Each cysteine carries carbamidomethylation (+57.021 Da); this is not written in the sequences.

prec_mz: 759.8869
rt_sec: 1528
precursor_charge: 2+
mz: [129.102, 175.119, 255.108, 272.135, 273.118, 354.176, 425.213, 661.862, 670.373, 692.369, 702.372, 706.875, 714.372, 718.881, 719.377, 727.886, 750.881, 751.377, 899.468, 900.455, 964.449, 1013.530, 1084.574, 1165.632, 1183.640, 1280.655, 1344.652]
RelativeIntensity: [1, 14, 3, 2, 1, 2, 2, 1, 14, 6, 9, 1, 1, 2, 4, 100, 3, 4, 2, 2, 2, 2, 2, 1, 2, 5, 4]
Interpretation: DRVALSNM[Oxidation]NVIDR (probable, 90%)
Intensity explained: 91%
Bonds covered: 4 of 12
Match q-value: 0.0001
Precursor neutral mass: 1517.759 Da
Peak annotations:
prec-CH4SO²⁺: 727.886
y12-CH4SO²⁺: 670.373
y1: 175.119
y12²⁺: 702.372
b12-CH4SO: 1280.655
prec-NH3²⁺: 751.377
b12: 1344.652
b2-NH3: 255.108
prec-H2O²⁺: 750.881
y11-CH4SO: 1183.640
y8-CH4SO: 900.455
b3-NH3: 354.176
y8: 964.449
b4-NH3: 425.213
b2: 272.135
y10-CH4SO: 1084.574
y9-CH4SO: 1013.530
y2-NH3: 273.118
b11-CH4SO: 1165.632

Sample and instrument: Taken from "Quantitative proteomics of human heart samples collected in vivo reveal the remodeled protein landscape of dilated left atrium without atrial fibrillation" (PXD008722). The sample comes from Homo sapiens. Sample details: material: right atrium biopsy; clinical group: mitral valve regurgitation; fraction: 12. The proteins were cleaved with trypsin. Instrument used: Q Exactive. Fragmentation used: HCD.